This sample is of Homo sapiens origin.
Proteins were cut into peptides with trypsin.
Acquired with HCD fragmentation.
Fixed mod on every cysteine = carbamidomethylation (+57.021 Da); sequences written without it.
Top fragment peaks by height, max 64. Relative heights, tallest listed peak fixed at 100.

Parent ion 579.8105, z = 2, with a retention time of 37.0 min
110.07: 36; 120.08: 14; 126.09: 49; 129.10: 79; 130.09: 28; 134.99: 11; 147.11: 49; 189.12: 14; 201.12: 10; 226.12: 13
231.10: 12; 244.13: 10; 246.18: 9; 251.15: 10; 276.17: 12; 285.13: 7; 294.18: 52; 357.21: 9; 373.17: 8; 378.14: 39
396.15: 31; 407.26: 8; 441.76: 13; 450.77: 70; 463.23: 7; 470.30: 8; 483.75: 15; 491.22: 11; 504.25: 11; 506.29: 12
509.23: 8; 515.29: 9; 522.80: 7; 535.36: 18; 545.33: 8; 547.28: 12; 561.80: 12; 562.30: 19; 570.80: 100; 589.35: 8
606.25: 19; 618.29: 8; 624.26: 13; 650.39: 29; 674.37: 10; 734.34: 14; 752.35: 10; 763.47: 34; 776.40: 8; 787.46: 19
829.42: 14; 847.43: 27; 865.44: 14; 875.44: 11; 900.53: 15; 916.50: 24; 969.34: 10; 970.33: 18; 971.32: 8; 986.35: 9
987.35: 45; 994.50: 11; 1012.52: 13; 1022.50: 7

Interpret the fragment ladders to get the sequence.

The neutral mass of the precursor (m/z 579.8105, 2+) is 1157.606 Da.

Take water plus a proton (19.018) as the start and read the y series from the C-terminus:
y1 147.11: +128.09 = K
y2 294.18: +147.07 = F
y3 407.26: +113.08 = L/I
y4 535.36: +128.10 = K
y5 650.39: +115.03 = D
y6 763.47: +113.08 = L/I
y7 900.53: +137.06 = H
From the last y ion to the intact peptide (MH+): 258.08 = a mass that would fit E + E

b series, read from the N-terminus, starting from a proton (1.007):
b(n) 396.15: +395.14 = an unassigned stretch
b(n) 509.23: +113.08 = L/I
b(n) 624.26: +115.03 = D
b(n) 752.35: +128.09 = K
b(n) 865.44: +113.09 = L/I
b(n) 1012.52: +147.08 = F
Spacing between the final b ion and MH+ minus water: 128.08 = K

Sequence with mass gaps: [258.08 Da]HLDKLFK. Leu and Ile weigh the same, so both are written L.

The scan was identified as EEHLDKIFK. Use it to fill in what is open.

EE accounts for the 258.08 gap (calc. 258.085).
The whole peptide comes to 1157.608 Da, against 1157.606 measured.

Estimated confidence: secure
Fragment ions:
* 110.07 = imm H
* 120.08 = imm F
* 129.10 = y1-H2O
* 130.09 = y1-NH3
* 147.11 = y1
* 231.10 = a2
* 244.13 = int. DK
* 251.15 = int. HL
* 276.17 = y2-H2O
* 294.18 = y2
* 357.21 = int. LDK
* 378.14 = b3-H2O
* 396.15 = b3
* 407.26 = y3
* 441.76 = y7-H2O^2+
* 450.77 = y7^2+
* 470.30 = int. LDKI
* 491.22 = b4-H2O
* 506.29 = y8-H2O^2+
* 509.23 = b4
* 515.29 = y8^2+
* 535.36 = y4
* 570.80 = prec-H2O^2+
* 606.25 = b5-H2O
* 624.26 = b5
* 650.39 = y5
* 734.34 = b6-H2O
* 752.35 = b6
* 763.47 = y6
* 847.43 = b7-H2O
* 865.44 = b7
* 900.53 = y7
* 994.50 = b8-H2O
* 1012.52 = b8